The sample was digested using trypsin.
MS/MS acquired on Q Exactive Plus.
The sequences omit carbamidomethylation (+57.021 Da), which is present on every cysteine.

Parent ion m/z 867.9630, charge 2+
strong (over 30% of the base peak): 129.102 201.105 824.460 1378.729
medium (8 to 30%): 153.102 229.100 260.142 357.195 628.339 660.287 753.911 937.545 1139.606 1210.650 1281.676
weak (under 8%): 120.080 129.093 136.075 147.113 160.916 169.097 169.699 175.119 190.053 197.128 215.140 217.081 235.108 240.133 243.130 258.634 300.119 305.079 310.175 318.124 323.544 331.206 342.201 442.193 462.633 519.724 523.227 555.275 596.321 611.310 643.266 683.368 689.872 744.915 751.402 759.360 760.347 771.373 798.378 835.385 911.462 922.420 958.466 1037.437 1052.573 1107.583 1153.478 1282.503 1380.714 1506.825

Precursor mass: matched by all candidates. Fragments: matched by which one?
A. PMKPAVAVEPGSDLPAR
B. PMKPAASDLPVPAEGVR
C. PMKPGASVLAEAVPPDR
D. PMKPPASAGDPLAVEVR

Option B. Matched fragment ions of the b and y series: 9 for A, 19 for B, 8 for C and 8 for D.

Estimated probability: 99%
Fragment ions: y1 (175.119) | y3 (331.206) | y6 (628.339) | y8 (824.460) | y9 (937.545) | y10 (1052.573) | y11 (1139.606) | y12 (1210.650) | y13 (1281.676) | y14 (1378.729) | y14(2+) (689.872) | y15 (1506.825) | y15(2+) (753.911) | b2 (229.100) | b3 (357.195) | b6 (596.321) | b8 (798.378) | b9 (911.462) | b11 (1107.583) | y6-NH3 (611.310) | y15-H2O(2+) (744.915) | a2 (201.105) | int(PA) (169.097) | int(PV) (197.128) | int(PAA) (240.133) | int(MK) (260.142) | int(PAASD) (442.193) | int(PAASDL) (555.275)